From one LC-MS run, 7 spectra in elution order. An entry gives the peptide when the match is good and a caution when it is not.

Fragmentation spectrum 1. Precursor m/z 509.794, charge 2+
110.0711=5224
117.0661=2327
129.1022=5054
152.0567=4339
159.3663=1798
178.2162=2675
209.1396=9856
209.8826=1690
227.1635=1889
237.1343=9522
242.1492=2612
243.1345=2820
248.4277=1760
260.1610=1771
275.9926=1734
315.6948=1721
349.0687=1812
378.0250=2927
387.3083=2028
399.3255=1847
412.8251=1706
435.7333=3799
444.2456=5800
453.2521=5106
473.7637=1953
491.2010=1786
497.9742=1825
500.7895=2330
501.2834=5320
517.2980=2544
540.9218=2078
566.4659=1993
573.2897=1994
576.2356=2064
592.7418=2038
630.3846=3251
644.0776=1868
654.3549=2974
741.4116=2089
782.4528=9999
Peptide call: HVKHKEQI
Confidence in the match: 98%
Modifications: none | Elemental formula: C45H75N15O12 | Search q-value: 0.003 | Protein: Aquaporin-3 (AQP3, Q92482) | Neutral mass: 1017.573 Da
Annotation: 782.4528 (y6); 209.1396 (a2); 237.1343 (b2); 444.2456 (b7++); 501.2834 (prec-NH3++); 110.0711 (immonium H); 435.7333 (b7-NH3++); 630.3846 (b5); 654.3549 (y5); 243.1345 (y2-NH3); 242.1492 (y2-H2O); 517.2980 (y4); 500.7895 (prec-H2O++); 741.4116 (b6-H2O); 260.1610 (y2); 315.6948 (b5++)

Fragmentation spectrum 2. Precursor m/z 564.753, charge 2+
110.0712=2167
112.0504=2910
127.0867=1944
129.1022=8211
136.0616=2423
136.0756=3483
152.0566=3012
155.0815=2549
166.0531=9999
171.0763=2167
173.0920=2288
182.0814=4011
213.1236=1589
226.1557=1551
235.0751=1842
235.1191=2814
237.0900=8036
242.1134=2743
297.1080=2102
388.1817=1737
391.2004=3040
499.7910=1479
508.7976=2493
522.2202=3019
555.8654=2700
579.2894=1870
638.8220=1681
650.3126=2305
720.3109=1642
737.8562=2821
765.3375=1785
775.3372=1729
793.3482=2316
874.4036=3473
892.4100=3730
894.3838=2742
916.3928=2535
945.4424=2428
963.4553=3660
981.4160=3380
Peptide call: HPQEVDSVAM(+15.99)
Confidence in the match: 90%
Modifications: oxidation on M10 | Elemental formula: C46H73N13O18S | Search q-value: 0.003 | Protein: C-type lectin domain family 4 member F (CLEC4F, Q8N1N0) | Neutral mass: 1127.491 Da
Annotation: 166.0531 (y1); 237.0900 (y2); 892.4100 (b8); 963.4553 (b9); 874.4036 (b8-H2O); 235.1191 (b2); 894.3838 (y8); 945.4424 (b9-H2O); 793.3482 (b7); 173.0920 (y2-CH4SO); 110.0712 (immonium H); 775.3372 (b7-H2O)

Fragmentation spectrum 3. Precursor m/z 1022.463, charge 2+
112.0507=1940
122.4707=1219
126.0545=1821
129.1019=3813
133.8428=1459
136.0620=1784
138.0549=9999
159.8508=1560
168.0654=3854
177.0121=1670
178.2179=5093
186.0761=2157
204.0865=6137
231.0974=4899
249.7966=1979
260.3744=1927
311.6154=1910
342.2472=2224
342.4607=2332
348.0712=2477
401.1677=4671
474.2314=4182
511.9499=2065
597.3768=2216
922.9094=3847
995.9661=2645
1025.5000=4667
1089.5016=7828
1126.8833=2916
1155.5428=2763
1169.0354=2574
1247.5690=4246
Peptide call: not identified
Neutral mass: 2042.911 Da

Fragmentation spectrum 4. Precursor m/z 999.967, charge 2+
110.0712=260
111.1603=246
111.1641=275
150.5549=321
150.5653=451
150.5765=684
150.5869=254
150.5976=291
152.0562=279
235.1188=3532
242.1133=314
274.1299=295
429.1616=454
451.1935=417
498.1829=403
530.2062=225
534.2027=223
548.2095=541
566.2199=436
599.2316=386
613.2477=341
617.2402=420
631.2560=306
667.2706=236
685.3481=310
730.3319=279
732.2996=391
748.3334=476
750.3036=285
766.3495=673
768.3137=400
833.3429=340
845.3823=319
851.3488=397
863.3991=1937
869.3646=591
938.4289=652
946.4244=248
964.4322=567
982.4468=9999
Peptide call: unassigned
Neutral mass: 1997.919 Da
Several fragments fit a peptide of similar m/z: HPTDDTTTL/1 at m/z 1000.46, with 235.1188 (b2); 451.1935 (b4); 566.2199 (b5); 667.2706 (b6); 766.3495 (y7); 768.3137 (b7); 863.3991 (y8); 869.3646 (b8)

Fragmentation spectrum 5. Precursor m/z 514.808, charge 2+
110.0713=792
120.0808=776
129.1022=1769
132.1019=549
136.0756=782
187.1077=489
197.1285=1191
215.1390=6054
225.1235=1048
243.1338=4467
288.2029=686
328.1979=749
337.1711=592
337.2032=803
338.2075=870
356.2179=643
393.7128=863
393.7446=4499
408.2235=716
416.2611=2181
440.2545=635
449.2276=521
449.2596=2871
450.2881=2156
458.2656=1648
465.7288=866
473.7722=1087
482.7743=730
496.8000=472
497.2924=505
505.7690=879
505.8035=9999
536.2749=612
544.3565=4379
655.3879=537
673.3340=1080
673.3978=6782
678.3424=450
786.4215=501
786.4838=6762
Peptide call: ELLEKQRL
Confidence in the match: 98%
Modifications: none | Elemental formula: C45H81N13O14 | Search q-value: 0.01 | Protein: Coiled-coil domain-containing protein 93 (CCDC93, Q567U6) | Neutral mass: 1027.601 Da
Annotation: 505.8035 (prec-H2O++); 673.3978 (y5); 786.4838 (y6); 215.1390 (a2); 393.7446 (y6++); 243.1338 (b2); 544.3565 (y4); 449.2596 (b7++); 416.2611 (y3); 450.2881 (y7++); 225.1235 (b2-H2O); 338.2075 (b3-H2O); 337.2032 (y5++); 328.1979 (y5-H2O++); 288.2029 (y2); 356.2179 (b3); 440.2545 (b7-H2O++); 132.1019 (y1); 655.3879 (y5-H2O)

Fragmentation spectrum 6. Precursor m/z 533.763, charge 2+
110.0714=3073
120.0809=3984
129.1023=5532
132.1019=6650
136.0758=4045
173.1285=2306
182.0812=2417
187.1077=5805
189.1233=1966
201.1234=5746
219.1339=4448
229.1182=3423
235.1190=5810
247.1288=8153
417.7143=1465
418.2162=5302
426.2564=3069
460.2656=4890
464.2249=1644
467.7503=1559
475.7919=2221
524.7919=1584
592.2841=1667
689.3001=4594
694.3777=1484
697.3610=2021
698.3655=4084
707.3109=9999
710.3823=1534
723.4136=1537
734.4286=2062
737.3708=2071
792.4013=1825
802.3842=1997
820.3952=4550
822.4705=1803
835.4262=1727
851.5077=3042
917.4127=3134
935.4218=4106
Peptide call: HPTQQDIDL
Confidence in the match: 98%
Modifications: none | Elemental formula: C45H71N13O17 | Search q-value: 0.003 | Protein: Diacylglycerol O-acyltransferase 2 (DGAT2, Q96PD7) | Neutral mass: 1065.511 Da
Annotation: 707.3109 (b6); 247.1288 (y2); 132.1019 (y1); 235.1190 (b2); 689.3001 (b6-H2O); 820.3952 (b7); 935.4218 (b8); 229.1182 (y2-H2O); 917.4127 (b8-H2O); 110.0714 (immonium H); 802.3842 (b7-H2O); 792.4013 (a7); 592.2841 (b5); 464.2249 (b4)

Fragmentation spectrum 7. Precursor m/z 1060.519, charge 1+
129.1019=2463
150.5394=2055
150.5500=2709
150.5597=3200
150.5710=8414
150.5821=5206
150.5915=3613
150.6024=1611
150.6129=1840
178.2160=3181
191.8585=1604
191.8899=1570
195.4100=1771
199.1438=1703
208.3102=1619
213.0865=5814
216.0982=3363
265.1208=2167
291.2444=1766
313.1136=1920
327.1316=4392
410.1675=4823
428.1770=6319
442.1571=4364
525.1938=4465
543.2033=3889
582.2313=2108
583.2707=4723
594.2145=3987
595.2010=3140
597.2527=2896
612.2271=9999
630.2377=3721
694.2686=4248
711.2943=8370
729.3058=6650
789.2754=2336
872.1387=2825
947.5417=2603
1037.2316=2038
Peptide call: DPDNTSVISL
Confidence in the match: 90%
Modifications: none | Elemental formula: C44H73N11O19 | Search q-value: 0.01 | Protein: Dedicator of cytokinesis protein 2 (DOCK2, Q92608) | Neutral mass: 1059.512 Da
Annotation: 612.2271 (b6-H2O); 711.2943 (b7-H2O); 729.3058 (b7); 428.1770 (int. PDNT); 213.0865 (b2); 525.1938 (b5-H2O); 327.1316 (int. PDN); 442.1571 (b4); 543.2033 (b5); 630.2377 (b6)

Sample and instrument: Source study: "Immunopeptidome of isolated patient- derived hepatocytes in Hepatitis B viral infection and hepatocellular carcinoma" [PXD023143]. Sample species: Homo sapiens. Conditions of this sample: extract: HLA-I bound peptides (immunoprecipitation). Data were acquired on peptides that had not been treated with a protease. The measurements used Orbitrap Fusion Lumos as the mass spectrometer and HCD for fragmentation.